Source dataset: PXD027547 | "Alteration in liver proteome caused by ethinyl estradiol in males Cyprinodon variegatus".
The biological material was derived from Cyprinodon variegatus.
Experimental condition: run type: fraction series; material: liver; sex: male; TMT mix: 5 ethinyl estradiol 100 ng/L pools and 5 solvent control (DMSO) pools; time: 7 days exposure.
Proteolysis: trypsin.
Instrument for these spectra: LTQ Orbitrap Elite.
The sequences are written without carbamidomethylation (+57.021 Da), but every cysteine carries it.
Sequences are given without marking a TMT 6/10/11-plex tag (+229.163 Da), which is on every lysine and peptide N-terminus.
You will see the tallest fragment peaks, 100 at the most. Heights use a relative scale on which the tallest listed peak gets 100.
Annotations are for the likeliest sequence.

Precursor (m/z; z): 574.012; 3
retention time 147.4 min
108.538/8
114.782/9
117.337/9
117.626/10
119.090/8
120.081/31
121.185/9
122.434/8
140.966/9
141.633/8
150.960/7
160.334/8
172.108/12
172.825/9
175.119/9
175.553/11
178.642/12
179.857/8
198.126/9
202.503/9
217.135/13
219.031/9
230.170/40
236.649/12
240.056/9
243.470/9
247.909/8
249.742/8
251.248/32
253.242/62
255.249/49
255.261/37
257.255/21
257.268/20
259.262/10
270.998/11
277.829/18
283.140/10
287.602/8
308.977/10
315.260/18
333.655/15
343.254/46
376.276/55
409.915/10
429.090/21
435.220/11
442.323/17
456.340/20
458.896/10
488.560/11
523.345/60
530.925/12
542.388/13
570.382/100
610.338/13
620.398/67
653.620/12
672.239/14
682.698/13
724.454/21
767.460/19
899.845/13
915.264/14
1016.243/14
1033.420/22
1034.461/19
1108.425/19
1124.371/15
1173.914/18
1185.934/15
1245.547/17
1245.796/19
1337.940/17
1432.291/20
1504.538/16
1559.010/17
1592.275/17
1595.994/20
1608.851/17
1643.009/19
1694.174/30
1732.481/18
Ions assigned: 376.276 = y1; 523.345 = y2; 620.398 = y3; 767.460 = y4; 343.254 = b1; 456.340 = b2; 570.382 = b3; 724.454 = b5; 315.260 = a1; 542.388 = a3; 283.140 = internal PGQ; 120.081 = immonium F; 230.170 = whole tag
Candidate: LINPGQTFPFK - near certain, 99%
Modifications: only the fixed ones
Monoisotopic mass: 1719.0125 Da
Share of listed intensity explained: 32%
Bond coverage: 8 of 10
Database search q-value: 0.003
From protein: Deoxyribonuclease-2-alpha (A0A3Q2EH83)
Order taken from the database: P4-G5, Q6-T7